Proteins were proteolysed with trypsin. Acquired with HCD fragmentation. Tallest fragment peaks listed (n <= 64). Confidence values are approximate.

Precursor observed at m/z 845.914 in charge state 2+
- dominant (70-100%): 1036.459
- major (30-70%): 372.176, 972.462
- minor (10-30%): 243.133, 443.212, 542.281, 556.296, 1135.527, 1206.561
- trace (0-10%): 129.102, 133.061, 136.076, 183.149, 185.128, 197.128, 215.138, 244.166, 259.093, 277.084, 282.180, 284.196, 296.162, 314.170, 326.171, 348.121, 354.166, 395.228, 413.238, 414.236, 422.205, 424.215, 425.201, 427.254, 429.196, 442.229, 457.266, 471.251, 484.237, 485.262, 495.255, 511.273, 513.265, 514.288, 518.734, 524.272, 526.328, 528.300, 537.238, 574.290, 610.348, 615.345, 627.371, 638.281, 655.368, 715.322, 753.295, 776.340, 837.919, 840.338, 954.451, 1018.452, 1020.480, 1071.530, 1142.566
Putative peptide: IEEIAVPVSDTDM[+15.9949]QK
Posterior probability: 99%
Mods: oxidation on M13
Explained intensity: 75%
Backbone bonds with an ion: 9 of 14
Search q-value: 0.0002
Neutral mass: 1689.813 Da
Fragment assignments: y1-H2O 129.102 | int. IA 185.128 | int. VP 197.128 | a2 215.138 | b2 243.133 | int. EE 259.093 | int. IAV 284.196 | int. EIA-H2O 296.162 | int. EIA 314.170 | b3-H2O 354.166 | b3 372.176 | int. EIAV 413.238 | y3 422.205 | int. EEIA 443.212 | a4 457.266 | b4 485.262 | y9++ 518.734 | a5 528.300 | y4 537.238 | b5 556.296 | a6 627.371 | y5 638.281 | b6 655.368 | y7-CH4SO 776.340 | y7 840.338 | y9-CH4SO 972.462 | y9-H2O 1018.452 | y9 1036.459 | y10-CH4SO 1071.530 | y10 1135.527 | y11-CH4SO 1142.566 | y11 1206.561